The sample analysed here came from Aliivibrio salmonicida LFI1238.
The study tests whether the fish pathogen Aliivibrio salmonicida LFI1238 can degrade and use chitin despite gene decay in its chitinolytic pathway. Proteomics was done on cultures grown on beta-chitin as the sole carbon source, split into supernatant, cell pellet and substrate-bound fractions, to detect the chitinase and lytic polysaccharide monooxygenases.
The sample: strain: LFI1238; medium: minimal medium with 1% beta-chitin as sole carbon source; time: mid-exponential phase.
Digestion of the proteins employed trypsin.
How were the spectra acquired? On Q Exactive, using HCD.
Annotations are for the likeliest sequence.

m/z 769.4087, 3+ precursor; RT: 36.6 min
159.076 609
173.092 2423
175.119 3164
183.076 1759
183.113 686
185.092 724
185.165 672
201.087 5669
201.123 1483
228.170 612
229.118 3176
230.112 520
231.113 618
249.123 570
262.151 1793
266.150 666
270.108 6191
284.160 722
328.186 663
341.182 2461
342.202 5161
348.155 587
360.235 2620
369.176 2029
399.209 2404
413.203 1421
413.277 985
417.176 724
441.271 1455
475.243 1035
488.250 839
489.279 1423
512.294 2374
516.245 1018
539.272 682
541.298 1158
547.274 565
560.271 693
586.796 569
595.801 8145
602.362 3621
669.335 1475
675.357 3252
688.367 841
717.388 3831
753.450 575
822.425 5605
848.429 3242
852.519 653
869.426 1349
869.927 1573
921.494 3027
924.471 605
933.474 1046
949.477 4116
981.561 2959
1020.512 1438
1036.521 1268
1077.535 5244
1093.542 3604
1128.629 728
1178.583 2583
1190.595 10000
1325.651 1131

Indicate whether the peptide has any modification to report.
No, none.

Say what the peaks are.
y(1) at 175.119; a(2) at 201.123; b(2) at 229.118; internal TGA at 230.112; internal PSV-H2O at 266.150; internal PSV at 284.160; internal DLV at 328.186; b(3) at 342.202; y(3) at 360.235; internal PSVE at 413.203; a(4) at 413.277; b(4) at 441.271; y(8)^2 at 475.243; y(4) at 489.279; y(10)^2 at 539.272; internal PSVEF at 560.271; y(5) at 602.362; y(6) at 717.388; b(7) at 753.450; y(7) at 848.429; b(8) at 852.519; y(16)^2 at 869.426; y(16)^2 M+1 at 869.927; y(17)-H2O^2 at 924.471; y(17)^2 at 933.474; y(8) at 949.477; b(9) at 981.561; y(9) at 1020.512; y(10) at 1077.535; b(10) at 1128.629; y(11) at 1178.583; y(12) at 1325.651

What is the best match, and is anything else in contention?
LDLVKPSVEFTGATMDIEGKR, probability 99%
Apparently also in the isolation window: EAFPGDVFYLHSR (2+, m/z 769.38): b(2) at 201.087; y(2) at 262.151; b(3) at 348.155; y(3) at 399.209; y(4) at 512.294; y(5) at 675.357; y(6) at 822.425; y(7) at 921.494; y(8) at 1036.521; y(9) at 1093.542; y(10) at 1190.595